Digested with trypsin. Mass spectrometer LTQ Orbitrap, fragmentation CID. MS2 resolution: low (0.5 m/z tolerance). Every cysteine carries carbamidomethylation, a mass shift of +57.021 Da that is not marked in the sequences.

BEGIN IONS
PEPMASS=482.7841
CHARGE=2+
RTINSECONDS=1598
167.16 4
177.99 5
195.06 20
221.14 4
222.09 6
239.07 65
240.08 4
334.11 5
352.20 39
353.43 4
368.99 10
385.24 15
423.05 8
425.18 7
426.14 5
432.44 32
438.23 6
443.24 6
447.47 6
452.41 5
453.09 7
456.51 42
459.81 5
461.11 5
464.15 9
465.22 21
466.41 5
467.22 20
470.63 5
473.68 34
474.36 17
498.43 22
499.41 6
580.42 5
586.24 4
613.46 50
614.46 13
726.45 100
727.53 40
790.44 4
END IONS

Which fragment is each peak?
b2-H2O at 221.14 | b2-NH3 at 222.09 | b2 at 239.07 | b3-H2O at 334.11 | b3 at 352.20 | y3 at 385.24 | y7^2+ at 432.44 | b4 at 467.22 | parent-H2O^2+ at 473.68 | y4 at 498.43 | y4 iso1 at 499.41 | b5 at 580.42 | y5 at 613.46 | y5 iso1 at 614.46 | y6 at 726.45 | y6 iso1 at 727.53 | b7 at 790.44

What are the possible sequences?
THLDLPLR
Confidence in the match: confident, 99%

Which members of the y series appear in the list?
y3, y4, y5, y6 and y7.

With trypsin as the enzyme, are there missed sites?
Zero.

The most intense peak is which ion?
The identity of the m/z 726.45 peak is y6: the last 6 residues (LDLPLR), charge 1+.

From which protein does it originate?
DNA polymerase (Tb05.26K5.520, D6XGL4), residues 49 to 56.